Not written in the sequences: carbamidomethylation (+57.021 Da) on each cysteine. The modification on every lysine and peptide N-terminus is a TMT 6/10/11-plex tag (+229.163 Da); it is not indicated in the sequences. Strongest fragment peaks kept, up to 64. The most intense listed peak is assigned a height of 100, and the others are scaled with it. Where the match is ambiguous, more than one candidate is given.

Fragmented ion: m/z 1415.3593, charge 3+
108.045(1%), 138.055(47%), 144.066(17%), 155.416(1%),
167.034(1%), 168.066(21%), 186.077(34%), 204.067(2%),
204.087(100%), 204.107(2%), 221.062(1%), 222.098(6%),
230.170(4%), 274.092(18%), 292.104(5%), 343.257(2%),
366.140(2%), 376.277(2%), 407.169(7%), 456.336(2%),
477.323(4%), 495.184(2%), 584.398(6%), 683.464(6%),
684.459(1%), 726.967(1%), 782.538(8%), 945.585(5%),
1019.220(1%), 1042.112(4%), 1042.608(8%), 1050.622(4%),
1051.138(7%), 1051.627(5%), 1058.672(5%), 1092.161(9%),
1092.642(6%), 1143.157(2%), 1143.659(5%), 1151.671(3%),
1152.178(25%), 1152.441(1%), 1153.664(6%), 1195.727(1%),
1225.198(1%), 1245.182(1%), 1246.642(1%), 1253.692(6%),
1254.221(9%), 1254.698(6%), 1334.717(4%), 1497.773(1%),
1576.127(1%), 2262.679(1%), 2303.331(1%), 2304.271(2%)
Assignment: LLQVVYLHSNN[Glycan:HexNAc6Hex3Fuc1NeuAc1]ITK with an M+2 precursor
ID confidence: 0.90
Modifications: an N-glycan of composition HexNAc6Hex3Fuc1NeuAc1 on N11
Chemical formula: C174[13C]8H299N29[15N]2O82
Intensity explained: 76%
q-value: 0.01
Protein: Biglycan (BGN, P21810)
Protein positions: 301-314
Precursor neutral mass: 4243.056 Da (M+2 peak)
Order taken from the database: S9-I12
Fragment matches:
* 204.087 = HexNAc
* 138.055 = HexNAc fragment
* 186.077 = HexNAc-H2O
* 1152.178 = Y1++
* 168.066 = HexNAc-2H2O
* 274.092 = NeuAc-H2O
* 144.066 = HexNAc fragment
* 782.538 = b5+
* 584.398 = b3+
* 683.464 = b4+
* 1253.692 = Y2++
* 1058.672 = b7+
* 945.585 = b6+
* 292.104 = NeuAc
* 1050.622 = Y0++
* 230.170 = tag ion
* 1334.717 = Y3++
* 477.323 = y2+
* 456.336 = b2+
* 366.140 = HexHexNAc
* 376.277 = y1+
* 343.257 = b1+
* 1195.727 = b8+
* 2303.331 = Y1+
* 1225.198 = Y1+Fuc++

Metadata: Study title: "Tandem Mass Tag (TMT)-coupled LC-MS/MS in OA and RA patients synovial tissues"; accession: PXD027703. The origin of the sample is Homo sapiens. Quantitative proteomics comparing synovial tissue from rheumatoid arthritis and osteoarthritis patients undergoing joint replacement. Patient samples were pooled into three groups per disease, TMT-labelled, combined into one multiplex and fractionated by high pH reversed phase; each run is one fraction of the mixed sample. Sample conditions: run type: fraction series; material: synovial tissue; mixed groups: rheumatoid arthritis pools and osteoarthritis pools; extract: high pH reversed-phase peptide fraction. Enzyme: trypsin. The instrument was Q Exactive, and the fragmentation method was HCD.